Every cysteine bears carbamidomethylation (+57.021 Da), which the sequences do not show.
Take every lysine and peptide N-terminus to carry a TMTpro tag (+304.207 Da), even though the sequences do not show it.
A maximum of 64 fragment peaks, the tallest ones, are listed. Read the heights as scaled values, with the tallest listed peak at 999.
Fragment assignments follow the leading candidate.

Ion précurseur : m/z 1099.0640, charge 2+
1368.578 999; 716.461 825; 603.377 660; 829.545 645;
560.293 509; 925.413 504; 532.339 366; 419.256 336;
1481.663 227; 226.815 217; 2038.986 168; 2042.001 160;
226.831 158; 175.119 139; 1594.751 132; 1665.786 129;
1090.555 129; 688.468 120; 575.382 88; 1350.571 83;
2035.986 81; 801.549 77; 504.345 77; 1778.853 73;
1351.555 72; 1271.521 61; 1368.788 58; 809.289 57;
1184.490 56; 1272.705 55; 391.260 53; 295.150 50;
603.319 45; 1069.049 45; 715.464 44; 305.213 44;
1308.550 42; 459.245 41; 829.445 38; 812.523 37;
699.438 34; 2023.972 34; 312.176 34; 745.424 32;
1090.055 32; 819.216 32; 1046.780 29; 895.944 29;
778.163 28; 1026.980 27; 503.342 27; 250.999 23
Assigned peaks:
175.119 → y1
295.150 → y2-17
305.213 → tag ion
312.176 → y2
391.260 → a1
419.256 → b1
459.245 → y3
504.345 → a2
532.339 → b2
560.293 → y4
575.382 → a3
603.377 → b3
688.468 → a4
699.438 → b4-17
716.461 → b4
801.549 → a5
812.523 → b5-17
829.545 → b5
925.413 → y7
1090.055 → prec-18^2+
1090.555 → prec-17^2+
1184.490 → y10
1271.521 → y11
1272.705 → b10
1350.571 → y12-18
1351.555 → y12-17
1368.578 → y12
1481.663 → y13
1594.751 → y14
1665.786 → y15
1778.853 → y16
Best hit: NLALLPSGSDSYDTFHR
Confidence: 99%
Modified residues: only the fixed ones
Calculated monoisotopic mass: 2196.1136 Da
Error: -0.1 ppm
Share of listed intensity explained: 83%
Bond coverage: 12 of 16
Source protein: Small ribosomal subunit protein bS18 (rpsR, Q6MPB8)
Organism: Bdellovibrio bacteriovorus
Observed mass: 2196.113 Da
Stretches of unproven order: G8-D10, S11-D13

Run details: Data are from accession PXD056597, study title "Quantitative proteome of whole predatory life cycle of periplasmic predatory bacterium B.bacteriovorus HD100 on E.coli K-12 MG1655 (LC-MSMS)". Species sampled: Bdellovibrio bacteriovorus HD100. Peptides were generated by digestion with trypsin. The mass spectrometer used for acquisition was Orbitrap Fusion Lumos.